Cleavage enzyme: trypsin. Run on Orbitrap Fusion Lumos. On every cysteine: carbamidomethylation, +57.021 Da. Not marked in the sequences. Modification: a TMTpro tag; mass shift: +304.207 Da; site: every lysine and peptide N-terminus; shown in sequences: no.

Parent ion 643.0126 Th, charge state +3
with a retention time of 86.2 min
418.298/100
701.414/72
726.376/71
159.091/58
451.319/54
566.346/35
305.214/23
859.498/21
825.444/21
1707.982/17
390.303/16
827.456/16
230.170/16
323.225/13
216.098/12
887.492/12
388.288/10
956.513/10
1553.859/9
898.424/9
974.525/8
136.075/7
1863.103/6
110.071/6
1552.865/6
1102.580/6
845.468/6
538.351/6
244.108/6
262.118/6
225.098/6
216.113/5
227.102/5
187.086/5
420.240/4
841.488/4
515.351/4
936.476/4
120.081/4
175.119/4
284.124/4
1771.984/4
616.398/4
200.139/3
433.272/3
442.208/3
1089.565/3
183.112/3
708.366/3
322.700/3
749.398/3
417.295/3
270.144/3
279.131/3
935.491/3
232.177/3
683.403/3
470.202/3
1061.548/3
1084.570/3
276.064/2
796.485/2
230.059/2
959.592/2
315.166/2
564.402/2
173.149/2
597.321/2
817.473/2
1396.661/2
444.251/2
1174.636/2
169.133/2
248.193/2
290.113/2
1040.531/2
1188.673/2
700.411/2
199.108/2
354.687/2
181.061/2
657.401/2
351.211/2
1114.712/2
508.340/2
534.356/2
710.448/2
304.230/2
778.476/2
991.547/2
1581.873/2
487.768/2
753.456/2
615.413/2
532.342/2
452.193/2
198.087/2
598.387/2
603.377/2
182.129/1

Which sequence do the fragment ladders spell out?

Precursor m/z 643.0126, charge 3+, neutral mass 1926.016 Da.

y ions, from the C-terminus, starting at water plus a proton (19.018):
y1 451.319: +432.301 = K(+304.21)
y2 566.346: +115.027 = D
y3 726.376: +160.030 = C(+57.02)
y4 825.444: +99.068 = V
y6 1040.531: +215.087 = a mass that would fit N + T, or Q + S
Taking the last y ion from MH+ leaves 886.49 = an open gap

The b ladder begins at 1.007 (a proton) and is read from the N-terminus:
b1 418.298: +417.291 = L/I with the terminal +304.21
b2 515.351: +97.053 = P
b? 701.414: +186.063 = a mass that would fit W, or A + D, or E + G
b? 887.492: +186.078 = W
b? 974.525: +87.033 = S
b? 1102.580: +128.055 = Q

The steps fix LP[186.063 Da]WSQVCDK, where a mass stands for residues that they leave open. L stands for leucine or isoleucine, which have the same mass.

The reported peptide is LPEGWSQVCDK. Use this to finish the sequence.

186.063 Da is EG, whose residues add up to 186.064.
Peptide mass: 1926.017 Da (calculated).

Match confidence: 0.99
Fragment annotation: 451.319 y(1) +K, 566.346 y(2) +D, 726.376 y(3) +C, 825.444 y(4) +V, 1040.531 y(6) +SQ, 418.298 b(1) +L, 515.351 b(2) +P, 701.414 b(4) +EG, 887.492 b(5) +W, 974.525 b(6) +S, 1102.580 b(7) +Q, 708.366 y(3)-18, 354.687 y(3)-18(2+), 935.491 y(5)-18, 936.476 y(5)-17, 683.403 b(4)-18, 956.513 b(6)-18, 1084.570 b(7)-18, 390.303 a(1), 616.398 a(3), 859.498 a(5), 198.087 int. SQ-18, 199.108 int. PE-28, 216.098 int. SQ, 216.113 int. GW-28, 227.102 int. PE, 244.108 int. GW, 276.064 int. CD, 284.124 int. PEG, 315.166 int. SQV, 470.202 int. PEGW, 159.091 Imm-W, 305.214 intact tag